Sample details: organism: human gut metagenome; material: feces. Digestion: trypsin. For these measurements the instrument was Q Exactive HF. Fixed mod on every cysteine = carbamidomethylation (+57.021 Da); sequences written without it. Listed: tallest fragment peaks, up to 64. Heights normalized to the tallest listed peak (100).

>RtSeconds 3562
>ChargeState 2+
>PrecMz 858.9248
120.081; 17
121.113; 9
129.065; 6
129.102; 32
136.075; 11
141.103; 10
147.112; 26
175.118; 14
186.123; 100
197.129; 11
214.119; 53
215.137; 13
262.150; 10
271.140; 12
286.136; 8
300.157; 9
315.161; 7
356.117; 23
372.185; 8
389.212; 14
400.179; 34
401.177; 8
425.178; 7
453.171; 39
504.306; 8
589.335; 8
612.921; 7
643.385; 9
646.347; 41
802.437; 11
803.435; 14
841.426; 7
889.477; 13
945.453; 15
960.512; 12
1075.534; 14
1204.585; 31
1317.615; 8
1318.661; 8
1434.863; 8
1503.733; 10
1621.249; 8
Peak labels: 129.10: y1-H2O, 147.11: y1, 186.12: a2, 214.12: b2, 271.14: b3, 286.14: internal VGE, 300.16: internal GEI, 315.16: y3-NH3, 372.19: y4-NH3, 389.21: y4, 400.18: b4, 401.18: b4 iso1, 589.34: y6, 646.35: y7, 802.44: y9, 889.48: y10, 960.51: y11, 1075.53: y12, 1204.59: y13, 1503.73: y16
Candidate: NVGEIEDASGVGTVGNAK
Estimated confidence: confident, 99%
Mods: none
Chemical formula: C70H117N21O29
Theoretical neutral mass: 1715.8326 Da
Mass error: +1.4 ppm
Explained intensity: 63%
Bond coverage: 12 of 17
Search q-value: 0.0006
Measured neutral mass: 1715.835 Da